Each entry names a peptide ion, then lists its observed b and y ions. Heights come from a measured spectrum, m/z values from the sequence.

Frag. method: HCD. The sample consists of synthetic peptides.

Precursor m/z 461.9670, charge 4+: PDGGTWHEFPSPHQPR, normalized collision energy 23
175.119(10.5) "y1";
213.087(15.5) "b2";
272.172(18.5) "y2";
317.675(18.7) "y5^2+";
376.162(12.7) "b7^2+";
400.230(22.2) "y3";
409.717(16.6) "y7^2+";
411.204(20.9) "y10^3+";
440.683(9.9) "b8^2+";
482.546(8.6) "b13^3+";
483.251(21.7) "y8^2+";
514.217(14.1) "b9^2+";
537.289(16.9) "y4";
544.927(70.2) "y14^3+";
547.773(23.1) "y9^2+";
583.269(100.0) "y15^3+";
606.259(10.5) "b11^2+";
634.342(15.6) "y5";
721.374(7.9) "y6"

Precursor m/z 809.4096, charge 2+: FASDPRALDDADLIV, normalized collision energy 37
118.086(1.9) "y1";
219.113(35.6) "b2";
231.170(24.8) "y2";
306.145(3.9) "b3";
421.172(7.2) "b4";
544.754(2.6) "b10^2+";
580.273(2.3) "b11^2+";
637.786(4.8) "b12^2+";
674.326(3.1) "b6";
858.447(5.3) "b8";
973.474(11.9) "b9";
1088.501(12.9) "b10";
1159.538(3.8) "b11";
1197.647(5.4) "y11";
1274.565(100.0) "b12";
1387.649(15.0) "b13"

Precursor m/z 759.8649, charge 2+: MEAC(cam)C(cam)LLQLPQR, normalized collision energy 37
175.119(31.2) "y1";
261.090(57.0) "b2";
303.178(5.8) "y2";
332.127(26.4) "b3";
400.230(100.0) "y3";
492.158(4.6) "b4";
513.314(49.3) "y4";
641.373(49.9) "y5";
754.457(69.6) "y6";
867.541(39.2) "y7";
878.357(1.5) "b7";
1027.572(59.6) "y8";
1187.602(30.0) "y9";
1258.640(37.9) "y10"

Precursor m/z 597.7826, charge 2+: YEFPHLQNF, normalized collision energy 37
166.086(79.2) "y1";
280.129(17.7) "y2";
293.113(100.0) "b2";
408.188(7.7) "y3";
658.331(29.9) "y5";
674.293(19.3) "b5";
755.383(38.4) "y6";
787.377(8.1) "b6";
902.452(19.2) "y7";
915.436(9.8) "b7"

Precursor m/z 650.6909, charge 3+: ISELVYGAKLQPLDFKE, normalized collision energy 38
148.060(34.1) "y1";
201.123(38.5) "b2";
276.155(45.5) "y2";
326.171(46.9) "y5^2+";
330.166(100.0) "b3";
423.224(34.2) "y3";
443.250(15.4) "b4";
481.271(4.0) "b9^2+";
538.251(16.8) "y4";
704.877(10.8) "y12^2+";
705.382(9.7) "b6";
748.388(68.9) "y6";
810.953(4.6) "y14^2+";
989.530(10.4) "y8";
1117.625(6.6) "y9";
1245.684(12.5) "y11";
1408.747(10.4) "y12"

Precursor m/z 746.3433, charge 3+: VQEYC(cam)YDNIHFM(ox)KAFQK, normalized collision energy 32
147.113(11.9) "y1";
228.134(100.0) "b2";
275.171(15.4) "y2";
357.177(30.9) "b3";
422.240(17.8) "y3";
493.277(17.1) "y4";
526.771(5.6) "y8^2+";
621.372(6.0) "y5";
640.334(14.1) "y10^2+";
697.848(20.5) "y11^2+";
768.407(6.8) "y6";
779.380(20.5) "y12^2+";
859.395(23.4) "y13^2+";
915.476(11.1) "y7";
940.927(25.1) "y14^2+";
1005.448(32.4) "y15^2+";
1052.535(22.0) "y8"

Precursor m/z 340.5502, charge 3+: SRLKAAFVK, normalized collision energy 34
147.113(100.0) "y1";
197.128(2.4) "y3^2+";
232.647(1.1) "y4^2+";
243.163(1.5) "b4^2+";
244.140(59.7) "b2";
246.181(59.5) "y2";
278.682(22.2) "b5^2+";
314.200(8.4) "b6^2+";
357.224(19.9) "b3";
387.735(2.7) "b7^2+";
393.250(21.1) "y3";
464.287(15.8) "y4";
485.319(39.4) "b4";
535.324(8.6) "y5";
556.357(14.8) "b5";
627.394(14.4) "b6";
774.462(6.7) "b7"

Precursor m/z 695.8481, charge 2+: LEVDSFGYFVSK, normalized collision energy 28
147.113(15.1) "y1";
234.145(15.1) "y2";
243.134(100.0) "b2";
333.213(4.2) "y3";
342.202(7.6) "b3";
457.229(5.1) "b4";
480.282(9.8) "y4";
574.785(6.3) "y10^2+";
643.345(5.2) "y5";
700.366(25.5) "y6";
847.435(17.4) "y7";
934.467(25.1) "y8";
1049.494(39.9) "y9";
1148.562(47.7) "y10"

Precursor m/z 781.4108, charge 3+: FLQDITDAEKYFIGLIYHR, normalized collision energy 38
175.119(100.0) "y1";
261.160(62.3) "b2";
351.208(12.8) "y5^2+";
475.241(20.2) "y3";
504.245(18.1) "b4";
588.325(23.4) "y4";
758.431(82.7) "y6";
871.515(51.3) "y7";
904.441(13.3) "b8";
977.507(13.1) "y16^2+";
1018.583(54.3) "y8";
1181.647(71.0) "y9";
1309.742(20.3) "y10"